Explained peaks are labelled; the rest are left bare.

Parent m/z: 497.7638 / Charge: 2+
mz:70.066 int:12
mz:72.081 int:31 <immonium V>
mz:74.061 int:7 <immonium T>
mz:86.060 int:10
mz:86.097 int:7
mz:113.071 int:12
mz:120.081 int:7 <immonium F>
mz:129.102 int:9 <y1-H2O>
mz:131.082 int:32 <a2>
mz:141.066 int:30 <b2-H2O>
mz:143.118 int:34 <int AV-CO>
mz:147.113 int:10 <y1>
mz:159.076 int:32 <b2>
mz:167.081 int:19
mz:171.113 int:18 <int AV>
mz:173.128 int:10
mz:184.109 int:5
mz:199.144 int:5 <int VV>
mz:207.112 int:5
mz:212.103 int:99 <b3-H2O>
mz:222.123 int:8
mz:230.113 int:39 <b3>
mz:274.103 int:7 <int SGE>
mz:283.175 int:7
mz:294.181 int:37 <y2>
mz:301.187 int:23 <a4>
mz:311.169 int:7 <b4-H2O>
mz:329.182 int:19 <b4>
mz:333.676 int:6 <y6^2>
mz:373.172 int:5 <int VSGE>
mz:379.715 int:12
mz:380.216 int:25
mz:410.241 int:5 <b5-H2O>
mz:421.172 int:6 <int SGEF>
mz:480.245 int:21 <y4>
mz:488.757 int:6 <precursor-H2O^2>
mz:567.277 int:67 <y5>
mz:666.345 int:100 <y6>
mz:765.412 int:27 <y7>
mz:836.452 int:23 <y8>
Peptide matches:
1. GTAVVSGEFK	0.99
Modified residues: none | Chemical formula: C44H71N11O15 | Explained intensity: 84% | Bond coverage: 7 of 9 | Species: Bos taurus | Neutral mass: 993.513 Da

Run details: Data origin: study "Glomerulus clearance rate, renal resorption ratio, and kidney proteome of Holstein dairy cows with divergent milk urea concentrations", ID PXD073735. Organism(s): Bos taurus. Sample details: strain: German Holstein; material: kidney cortex and medulla; medium: total mixed ration, 15% crude protein. Enzymatic digestion was performed using trypsin. Instrument: Q Exactive HF.